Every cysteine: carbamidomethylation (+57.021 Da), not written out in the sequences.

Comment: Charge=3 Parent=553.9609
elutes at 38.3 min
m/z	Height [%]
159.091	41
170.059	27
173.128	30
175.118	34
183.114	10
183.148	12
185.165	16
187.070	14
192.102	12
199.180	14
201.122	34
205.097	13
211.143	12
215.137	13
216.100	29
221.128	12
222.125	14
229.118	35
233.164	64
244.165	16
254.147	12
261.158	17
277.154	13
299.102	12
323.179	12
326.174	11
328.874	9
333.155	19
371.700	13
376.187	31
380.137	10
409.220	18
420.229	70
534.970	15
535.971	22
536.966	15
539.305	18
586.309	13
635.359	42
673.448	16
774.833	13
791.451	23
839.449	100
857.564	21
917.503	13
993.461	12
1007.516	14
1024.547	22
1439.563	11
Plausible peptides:
- FIDLFGQPPHVYAR - high
Chemical formula: C80H114N20O19 | Calculated monoisotopic mass: 1658.8569 Da | Error: +2.4 ppm | Explained intensity: 40% | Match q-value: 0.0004 | Source protein: Galactokinase isoform X1 (LOC107806963, A0A1S4BD28) | Residues: 39-52 | Neutral mass: 1658.861 Da
Identified fragments: 175.12 = y1, 233.16 = a2, 261.16 = b2, 323.18 = y5(2+), 333.16 = internal FGQ, 371.70 = y6(2+), 376.19 = b3, 409.22 = y3, 420.23 = y7(2+), 586.31 = y10(2+), 839.45 = y7, 1007.52 = y9-17, 1024.55 = y9

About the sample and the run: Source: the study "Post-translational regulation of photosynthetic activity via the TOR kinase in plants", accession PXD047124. The sample is from Nicotiana benthamiana. Experimental condition: material: leaf; treatment: biotin labelling; time: 2 h; extract: streptavidin enrichment of biotinylated proteins. Digestion of the proteins employed trypsin. The mass spectrometer used was Q Exactive, with HCD as the fragmentation method.